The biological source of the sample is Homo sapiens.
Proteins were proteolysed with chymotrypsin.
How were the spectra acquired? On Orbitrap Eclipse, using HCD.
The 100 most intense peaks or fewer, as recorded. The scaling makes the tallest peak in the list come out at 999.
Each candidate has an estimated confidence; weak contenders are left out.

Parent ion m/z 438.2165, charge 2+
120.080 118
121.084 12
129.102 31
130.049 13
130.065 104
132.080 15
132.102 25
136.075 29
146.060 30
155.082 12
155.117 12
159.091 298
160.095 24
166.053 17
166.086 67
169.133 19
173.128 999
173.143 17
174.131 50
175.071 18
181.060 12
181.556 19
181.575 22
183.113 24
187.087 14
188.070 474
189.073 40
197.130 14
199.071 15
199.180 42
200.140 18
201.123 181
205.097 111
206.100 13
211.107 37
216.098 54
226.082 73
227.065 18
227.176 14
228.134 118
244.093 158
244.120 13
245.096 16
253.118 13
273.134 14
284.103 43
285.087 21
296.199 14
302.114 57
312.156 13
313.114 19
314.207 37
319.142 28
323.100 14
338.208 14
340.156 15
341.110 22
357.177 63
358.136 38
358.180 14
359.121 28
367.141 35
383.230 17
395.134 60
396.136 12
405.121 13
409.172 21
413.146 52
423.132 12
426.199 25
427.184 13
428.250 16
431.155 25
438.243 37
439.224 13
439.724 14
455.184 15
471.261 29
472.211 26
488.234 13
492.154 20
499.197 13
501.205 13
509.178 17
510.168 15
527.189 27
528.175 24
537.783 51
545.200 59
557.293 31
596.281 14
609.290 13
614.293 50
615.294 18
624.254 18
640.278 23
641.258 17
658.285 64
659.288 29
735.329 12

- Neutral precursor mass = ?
  Neutral mass: 874.418 Da; formula: (m/z − 1.00728) × 2.

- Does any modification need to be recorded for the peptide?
  Modifications to report: none.

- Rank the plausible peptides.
  SLINENW [almost certain, 99%]

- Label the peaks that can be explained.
  173.128 a2+, 159.091 Imm-W, 201.123 b2+, 244.093 NE internal, 228.134 IN internal, 205.097 y1+, 226.082 NE-H2O internal, 658.285 y5-NH3+, 357.177 INE internal, 545.200 y4-NH3+, 302.114 y2-NH3+, 216.098 NE-CO internal, 174.131 a2+ M+1, 199.180 LI-CO internal, 358.136 NEN internal, 314.207 b3+, 557.293 b5+, 659.288 y5-NH3+ M+1, 319.142 y2+, 431.155 y3-NH3+, 160.095 Imm-W M+1, 183.113 b2-H2O+, 200.140 IN-CO internal, 245.096 NE internal M+1, 428.250 b4+, 358.180 INE internal M+1, 227.176 LI internal, 187.087 y1-H2O+, 296.199 b3-H2O+, 206.100 y1+ M+1

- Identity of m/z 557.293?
  m/z 557.293, ion b5+, the first 5 residues (SLINE), charge 1+.

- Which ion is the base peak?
  The ion a2+ accounts for m/z 173.128: the first 2 residues (SL), charge 1+, minus CO.

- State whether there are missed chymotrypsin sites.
  1 (after L2).